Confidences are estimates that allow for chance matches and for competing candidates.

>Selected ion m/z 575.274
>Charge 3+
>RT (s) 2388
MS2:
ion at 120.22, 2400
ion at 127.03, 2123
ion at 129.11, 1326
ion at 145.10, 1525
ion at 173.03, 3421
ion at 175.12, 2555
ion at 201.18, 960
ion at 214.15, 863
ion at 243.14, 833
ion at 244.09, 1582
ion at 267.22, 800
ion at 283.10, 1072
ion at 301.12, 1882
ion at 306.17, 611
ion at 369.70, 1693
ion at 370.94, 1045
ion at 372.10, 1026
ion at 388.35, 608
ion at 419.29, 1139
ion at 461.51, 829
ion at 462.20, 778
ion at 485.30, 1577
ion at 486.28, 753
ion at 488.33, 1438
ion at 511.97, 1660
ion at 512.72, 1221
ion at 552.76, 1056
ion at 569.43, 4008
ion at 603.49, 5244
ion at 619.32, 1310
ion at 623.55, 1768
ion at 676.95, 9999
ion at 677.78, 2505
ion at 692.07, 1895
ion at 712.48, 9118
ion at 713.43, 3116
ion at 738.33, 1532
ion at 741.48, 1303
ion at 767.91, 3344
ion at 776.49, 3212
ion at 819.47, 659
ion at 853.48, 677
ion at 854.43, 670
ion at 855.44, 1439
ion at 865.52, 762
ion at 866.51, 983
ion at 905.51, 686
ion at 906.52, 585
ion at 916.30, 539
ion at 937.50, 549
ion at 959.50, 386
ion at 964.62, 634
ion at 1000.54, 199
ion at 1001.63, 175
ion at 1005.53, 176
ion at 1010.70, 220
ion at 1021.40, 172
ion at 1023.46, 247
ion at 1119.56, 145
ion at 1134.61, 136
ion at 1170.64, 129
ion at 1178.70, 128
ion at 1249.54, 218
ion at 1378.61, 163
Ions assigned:
676.95 y11++
712.48 y12++
603.49 y10++
569.43 p-H2O+++
173.03 b2+
776.49 y13++
175.12 y1+
120.22 immonium F
301.12 b3+
145.10 a2+
488.33 y8++
619.32 y5+
419.29 y3+
283.10 b3-H2O+
552.76 y9++
905.51 b8+
819.47 y7+
306.17 y2+
Best candidate: GDQAFTEREAAEIMR
Match probability: 99%
Modified residues: none | Formula: C71H114N22O26S | Share of listed intensity explained: 54% | Cleavages seen: 11 of 14 | From protein: MAP kinase-activated protein kinase 3 (MAPKAPK3, Q16644) | Position in protein: 134-148 | Observed mass: 1722.800 Da

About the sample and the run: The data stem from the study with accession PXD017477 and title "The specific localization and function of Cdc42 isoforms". Origin (species): Homo sapiens. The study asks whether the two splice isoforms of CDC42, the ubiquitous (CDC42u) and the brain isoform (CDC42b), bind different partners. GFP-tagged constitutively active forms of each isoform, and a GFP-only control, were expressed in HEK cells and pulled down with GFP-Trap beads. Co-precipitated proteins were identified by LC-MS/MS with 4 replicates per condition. Recorded for this sample: strain: HEK; material: cell lysate; extract: GFP-Trap immunoprecipitation, on-bead trypsin/LysC digest; time: 2 days after transfection. Protease used: trypsin. MS instrument: Orbitrap Fusion | fragmentation: HCD. Fragment m/z values are accurate only to about 0.5.